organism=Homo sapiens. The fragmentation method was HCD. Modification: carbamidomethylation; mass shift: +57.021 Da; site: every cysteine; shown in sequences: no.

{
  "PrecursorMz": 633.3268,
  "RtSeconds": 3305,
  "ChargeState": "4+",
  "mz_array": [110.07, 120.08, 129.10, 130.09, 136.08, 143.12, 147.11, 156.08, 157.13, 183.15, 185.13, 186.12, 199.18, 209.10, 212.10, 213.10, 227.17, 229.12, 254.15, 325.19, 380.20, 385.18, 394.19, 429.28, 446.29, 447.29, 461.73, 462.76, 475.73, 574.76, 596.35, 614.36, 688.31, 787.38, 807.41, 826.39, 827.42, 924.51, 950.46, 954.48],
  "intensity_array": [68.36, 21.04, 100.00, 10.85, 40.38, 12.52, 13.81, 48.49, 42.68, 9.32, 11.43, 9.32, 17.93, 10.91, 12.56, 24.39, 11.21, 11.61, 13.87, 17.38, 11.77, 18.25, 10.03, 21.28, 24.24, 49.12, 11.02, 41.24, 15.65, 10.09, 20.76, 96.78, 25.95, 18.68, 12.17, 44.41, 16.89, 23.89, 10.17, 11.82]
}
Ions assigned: 156.08 -> y1; 213.10 -> y2; 385.18 -> y4; 826.39 -> y8; 954.48 -> y9; 185.13 -> b2; 688.31 -> b6; 787.38 -> b7; 394.19 -> b7 2+; 475.73 -> b8 2+; 157.13 -> a2; 110.07 -> immonium H; 136.08 -> immonium Y
Candidates, best first:
#1 ALNDHHVYLEGTLLKPNMVTAGH	0.90
Matched intensity: 38%
Cleavages seen: 9 of 22
From protein: Fructose-bisphosphate aldolase B (ALDOB, P05062)
Order not fixed by the main ion series: A1-L2, N3-H6, L9-L14, P16-V19, T20-A21